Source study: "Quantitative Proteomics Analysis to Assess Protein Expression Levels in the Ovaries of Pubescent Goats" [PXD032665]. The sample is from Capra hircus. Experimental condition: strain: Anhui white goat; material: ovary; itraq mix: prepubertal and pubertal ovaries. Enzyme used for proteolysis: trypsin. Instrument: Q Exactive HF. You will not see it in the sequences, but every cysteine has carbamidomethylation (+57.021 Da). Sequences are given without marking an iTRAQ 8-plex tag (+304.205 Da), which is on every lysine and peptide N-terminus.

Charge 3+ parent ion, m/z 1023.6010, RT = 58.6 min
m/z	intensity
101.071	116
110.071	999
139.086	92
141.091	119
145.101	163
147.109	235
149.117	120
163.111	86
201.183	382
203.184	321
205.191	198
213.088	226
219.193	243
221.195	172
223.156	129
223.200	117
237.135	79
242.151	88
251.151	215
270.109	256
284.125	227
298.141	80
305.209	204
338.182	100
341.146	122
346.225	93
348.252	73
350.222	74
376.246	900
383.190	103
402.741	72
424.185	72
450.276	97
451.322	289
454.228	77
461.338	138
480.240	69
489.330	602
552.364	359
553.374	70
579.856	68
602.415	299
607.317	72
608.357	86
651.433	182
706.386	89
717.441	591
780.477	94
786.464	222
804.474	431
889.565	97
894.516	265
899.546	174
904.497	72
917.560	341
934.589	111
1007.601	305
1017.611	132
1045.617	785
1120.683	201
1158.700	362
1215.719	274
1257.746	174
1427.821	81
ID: ALLDSLQLGPDALTVHLLNEVTK, almost certain, 99%
Share of listed intensity explained: 73%; Cleavages seen: 17 of 22; Residues whose order the peaks leave open: P10-V15
Assigned peaks: Q immonium 101.07; H immonium 110.07; internal-PD 213.09; internal-HL-CO 223.16; internal-VH 237.14; internal-LQ 242.15; internal-HL 251.15; internal-GPD 270.11; internal-PDA 284.13; tag ion 305.21; internal-TVH 338.18; internal-GPDA 341.15; a1 348.25; b1 376.25; internal-LGPD 383.19; y1 451.32; a2 461.34; b2 489.33; y2 552.36; b3 602.42; y3 651.43; b4 717.44; y4 780.48; b5-H2O 786.46; b5 804.47; a6 889.57; y5 894.52; b6-H2O 899.55; b6 917.56; y6 1007.60; b7 1045.62; y7 1120.68; b8 1158.70; b9 1215.72; y8 1257.75